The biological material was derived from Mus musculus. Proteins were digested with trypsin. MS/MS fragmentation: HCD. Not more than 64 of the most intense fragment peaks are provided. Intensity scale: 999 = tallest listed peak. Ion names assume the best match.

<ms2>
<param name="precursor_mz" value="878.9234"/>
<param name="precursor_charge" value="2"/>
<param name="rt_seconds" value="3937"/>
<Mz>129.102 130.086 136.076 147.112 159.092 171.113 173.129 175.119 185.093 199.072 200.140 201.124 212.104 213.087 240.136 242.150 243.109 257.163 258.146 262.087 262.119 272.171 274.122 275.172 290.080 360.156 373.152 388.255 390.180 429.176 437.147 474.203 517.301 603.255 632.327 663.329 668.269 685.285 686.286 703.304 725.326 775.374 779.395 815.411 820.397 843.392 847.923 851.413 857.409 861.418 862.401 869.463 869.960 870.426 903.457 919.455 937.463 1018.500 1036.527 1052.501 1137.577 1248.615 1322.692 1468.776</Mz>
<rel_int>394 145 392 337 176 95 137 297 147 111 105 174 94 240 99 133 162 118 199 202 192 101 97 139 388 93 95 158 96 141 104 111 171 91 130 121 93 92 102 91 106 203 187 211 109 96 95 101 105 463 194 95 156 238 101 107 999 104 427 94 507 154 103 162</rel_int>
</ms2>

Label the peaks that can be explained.
129.102 y1-18; 130.086 y1-17; 147.112 y1; 213.087 b2-18; 257.163 y2-18; 258.146 y2-17; 275.172 y2; 360.156 b3-18; 388.255 y3; 390.180 int FNQ; 474.203 b4-18; 517.301 y4; 632.327 y5; 703.304 b6-18; 779.395 y6; 820.397 b7; 870.426 p-17^2+; 919.455 y8-18; 937.463 y8; 1036.527 y9; 1137.577 y10; 1248.615 y11-17

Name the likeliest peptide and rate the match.
ETFNQTVGTFDELQK (confident)

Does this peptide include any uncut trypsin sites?
There are none.

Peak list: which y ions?
y1, y2, y3, y4, y5, y6, y8, y9 and y10.

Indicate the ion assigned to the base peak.
The signal at m/z 937.463 is annotated y8: the last 8 residues (GTFDELQK), charge 1+.

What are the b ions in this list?
b7.